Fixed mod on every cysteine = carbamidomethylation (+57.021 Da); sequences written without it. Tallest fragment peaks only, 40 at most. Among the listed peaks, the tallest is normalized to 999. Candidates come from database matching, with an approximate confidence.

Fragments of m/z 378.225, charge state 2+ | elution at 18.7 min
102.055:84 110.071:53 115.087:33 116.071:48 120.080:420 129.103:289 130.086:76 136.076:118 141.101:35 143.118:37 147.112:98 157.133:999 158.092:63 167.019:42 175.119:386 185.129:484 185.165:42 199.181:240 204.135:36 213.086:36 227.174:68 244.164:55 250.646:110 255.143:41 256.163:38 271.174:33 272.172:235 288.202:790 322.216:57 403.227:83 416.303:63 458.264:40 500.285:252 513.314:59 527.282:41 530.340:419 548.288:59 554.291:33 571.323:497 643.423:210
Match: AIAPDLR
Estimated probability: 99%
Runners-up: none close
Chemical formula: C33H58N10O10
Theoretical neutral mass: 754.4337 Da
Intensity explained: 56%
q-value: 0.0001
Observed mass: 754.435 Da
Interpreted peaks:
102.055 84 ?
110.071 53 ?
115.087 33 ?
116.071 48 ?
120.080 420 ?
129.103 289 ?
130.086 76 ?
136.076 118 ?
141.101 35 ?
143.118 37 ?
147.112 98 ?
157.133 999 a2
158.092 63 y1-NH3
167.019 42 ?
175.119 386 y1
185.129 484 b2
185.165 42 ?
199.181 240 ?
204.135 36 ?
213.086 36 PD internal
227.174 68 ?
244.164 55 ?
250.646 110 y4^2+
255.143 41 ?
256.163 38 b3
271.174 33 y2-NH3
272.172 235 ?
288.202 790 y2
322.216 57 ?
403.227 83 y3
416.303 63 ?
458.264 40 ?
500.285 252 y4
513.314 59 ?
527.282 41 ?
530.340 419 ?
548.288 59 ?
554.291 33 y5-NH3
571.323 497 y5
643.423 210 ?

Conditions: Origin (species): Arabidopsis thaliana. The sample: strain: Col-0; material: seedling nuclei; time: 15-day-old seedlings; medium: MS medium with 1% sucrose; extract: nuclear protein extract. Digestion: trypsin. Which instrument? Q Exactive Plus.